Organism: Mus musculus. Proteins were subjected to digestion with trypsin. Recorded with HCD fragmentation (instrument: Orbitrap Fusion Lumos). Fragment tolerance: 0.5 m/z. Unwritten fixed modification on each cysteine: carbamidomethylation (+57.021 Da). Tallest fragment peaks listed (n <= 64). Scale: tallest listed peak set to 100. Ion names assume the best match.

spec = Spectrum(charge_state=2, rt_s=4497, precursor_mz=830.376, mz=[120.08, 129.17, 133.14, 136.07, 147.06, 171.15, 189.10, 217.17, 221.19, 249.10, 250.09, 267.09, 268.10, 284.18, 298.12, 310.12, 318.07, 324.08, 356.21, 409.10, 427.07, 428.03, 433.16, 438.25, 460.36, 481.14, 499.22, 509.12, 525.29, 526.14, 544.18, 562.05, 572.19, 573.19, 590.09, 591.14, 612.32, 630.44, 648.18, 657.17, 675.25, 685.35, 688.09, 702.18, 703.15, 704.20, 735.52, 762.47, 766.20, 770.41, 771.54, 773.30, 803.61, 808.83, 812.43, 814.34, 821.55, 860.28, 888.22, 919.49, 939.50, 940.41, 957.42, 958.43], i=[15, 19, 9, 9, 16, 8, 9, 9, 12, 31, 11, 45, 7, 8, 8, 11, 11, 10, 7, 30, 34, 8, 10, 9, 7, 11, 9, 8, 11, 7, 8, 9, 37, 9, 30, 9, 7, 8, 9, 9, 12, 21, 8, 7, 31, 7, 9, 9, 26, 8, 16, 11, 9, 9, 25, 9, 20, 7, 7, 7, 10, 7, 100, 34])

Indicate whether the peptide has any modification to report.
No modification to report.

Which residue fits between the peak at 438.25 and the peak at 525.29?
The gap comes to 87.04. The residue that fits is serine (S), residue mass 87.03.

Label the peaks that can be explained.
y1+ at 147.06; y2+ at 310.12; y3+ at 438.25; y4+ at 525.29; y6+ at 773.30; y7+ at 860.28; y8+ at 957.42; b2+ at 267.09; b3+ at 427.07; b4+ at 590.09; b5+ at 703.15; b2-H2O+ at 249.10; b3-H2O+ at 409.10; b4-H2O+ at 572.19; a5+ at 675.25; precursor-H2O++ at 821.55; immonium F at 120.08; immonium Y at 136.07; b3+ 13C at 428.03; b4-H2O+ 13C at 573.19; b4+ 13C at 591.14; b5+ 13C at 704.20; y8+ 13C at 958.43

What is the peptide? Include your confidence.
EHCYIPSTFSQYK (99%)

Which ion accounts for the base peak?
The m/z 957.42 peak is y8+, meaning the last 8 residues (PSTFSQYK), charge 1+.

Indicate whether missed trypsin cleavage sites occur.
None present.